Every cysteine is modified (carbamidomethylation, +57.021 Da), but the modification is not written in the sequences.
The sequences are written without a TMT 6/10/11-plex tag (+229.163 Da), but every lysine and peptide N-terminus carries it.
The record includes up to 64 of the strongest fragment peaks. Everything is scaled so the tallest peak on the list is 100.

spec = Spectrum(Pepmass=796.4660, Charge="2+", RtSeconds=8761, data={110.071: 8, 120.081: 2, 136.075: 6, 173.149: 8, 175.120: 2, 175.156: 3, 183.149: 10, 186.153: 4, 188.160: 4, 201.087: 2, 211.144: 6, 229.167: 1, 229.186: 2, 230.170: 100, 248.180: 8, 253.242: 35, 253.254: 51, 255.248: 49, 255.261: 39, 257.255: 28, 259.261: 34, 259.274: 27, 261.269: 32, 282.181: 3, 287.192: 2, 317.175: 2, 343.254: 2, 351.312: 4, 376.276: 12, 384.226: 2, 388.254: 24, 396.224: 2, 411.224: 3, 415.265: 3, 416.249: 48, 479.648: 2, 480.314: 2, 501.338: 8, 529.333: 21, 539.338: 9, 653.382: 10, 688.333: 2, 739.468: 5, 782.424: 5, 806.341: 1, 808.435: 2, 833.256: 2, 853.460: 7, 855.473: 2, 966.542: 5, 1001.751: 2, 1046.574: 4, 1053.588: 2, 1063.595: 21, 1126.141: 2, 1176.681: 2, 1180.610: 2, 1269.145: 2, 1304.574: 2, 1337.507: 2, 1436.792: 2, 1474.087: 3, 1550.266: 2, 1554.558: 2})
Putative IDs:
#1 WLPLAENYK (secure, 99%)
Modified residues: only the fixed ones; Chemical formula: C71[13C]8H120N14[15N]2O18; Calculated monoisotopic mass: 1590.9176 Da; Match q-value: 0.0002; Order not fixed by the main ion series: none
Peak labels:
  376.276 y1
  539.338 y2
  653.382 y3
  782.424 y4
  853.460 y5
  966.542 y6
  1063.595 y7
  1176.681 y8
  416.249 b1
  529.333 b2
  739.468 b4
  1053.588 b7
  1046.574 y7-NH3
  388.254 a1
  501.338 a2
  282.181 int PLA
  411.224 int PLAE
  688.333 int PLAENY
  136.075 Y immonium
  230.170 intact tag

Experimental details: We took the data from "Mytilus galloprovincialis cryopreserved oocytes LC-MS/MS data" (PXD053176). In terms of species, the sample is from Mytilus galloprovincialis. Recorded for this sample: material: oocytes; multiplexed conditions: seawater control, DMSO 1.5 M, ethylene glycol 1.5 M, each cryoprotectant with flash freezing or monitored slow freezing; fraction: 7. Enzyme used for proteolysis: trypsin. The measurements were made on LTQ Orbitrap Elite.